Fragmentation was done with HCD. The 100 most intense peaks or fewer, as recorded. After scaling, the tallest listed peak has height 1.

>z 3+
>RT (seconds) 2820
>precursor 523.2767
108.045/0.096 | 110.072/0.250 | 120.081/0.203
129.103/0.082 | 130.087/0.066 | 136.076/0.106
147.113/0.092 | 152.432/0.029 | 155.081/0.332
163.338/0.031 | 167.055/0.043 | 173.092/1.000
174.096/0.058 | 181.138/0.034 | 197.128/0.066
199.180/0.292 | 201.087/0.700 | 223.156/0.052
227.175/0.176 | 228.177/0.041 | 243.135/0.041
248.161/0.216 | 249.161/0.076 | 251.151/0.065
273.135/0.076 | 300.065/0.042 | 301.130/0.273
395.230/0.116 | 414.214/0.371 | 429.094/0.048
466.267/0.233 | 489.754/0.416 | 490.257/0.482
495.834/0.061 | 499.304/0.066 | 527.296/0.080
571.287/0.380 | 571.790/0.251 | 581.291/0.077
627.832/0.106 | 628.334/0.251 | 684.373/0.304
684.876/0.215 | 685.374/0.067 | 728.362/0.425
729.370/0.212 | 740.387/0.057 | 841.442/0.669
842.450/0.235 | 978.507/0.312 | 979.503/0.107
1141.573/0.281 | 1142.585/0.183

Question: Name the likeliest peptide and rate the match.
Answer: AEIIYHLFDAFTK
Probability: 0.99
Runners-up: -

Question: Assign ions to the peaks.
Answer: 110.07 is immonium H, 120.08 is immonium F, 129.10 is y1-H2O, 130.09 is y1-NH3, 136.08 is immonium Y, 147.11 is y1, 173.09 is a2, 174.10 is a2+i, 199.18 is int. II-CO, 201.09 is b2, 223.16 is int. HL-CO, 227.18 is int. II, 228.18 is int. II+i, 243.14 is int. EI, 248.16 is y2, 249.16 is y2+i, 251.15 is int. HL, 273.14 is int. YH-CO, 301.13 is int. YH, 395.23 is y3, 414.21 is int. IYH, 466.27 is y4, 489.75 is y8^2, 490.26 is y8^2+i, 527.30 is int. IIYH, 571.29 is y9^2, 571.79 is y9^2+i, 581.29 is y5, 627.83 is y10^2, 684.37 is y11^2, 684.88 is y11^2+i, 685.37 is y11^2+2i, 728.36 is y6, 729.37 is y6+i, 740.39 is y12-NH3^2, 841.44 is y7, 842.45 is y7+i, 978.51 is y8, 979.50 is y8+i, 1141.57 is y9, 1142.59 is y9+i

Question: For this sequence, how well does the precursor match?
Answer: Error 0.0 ppm vs. calculated m/z 523.2767.

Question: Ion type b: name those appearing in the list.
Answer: b2.

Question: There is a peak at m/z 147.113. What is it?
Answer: The signal at m/z 147.113 corresponds to y1, namely the last residue (K), charge 1+.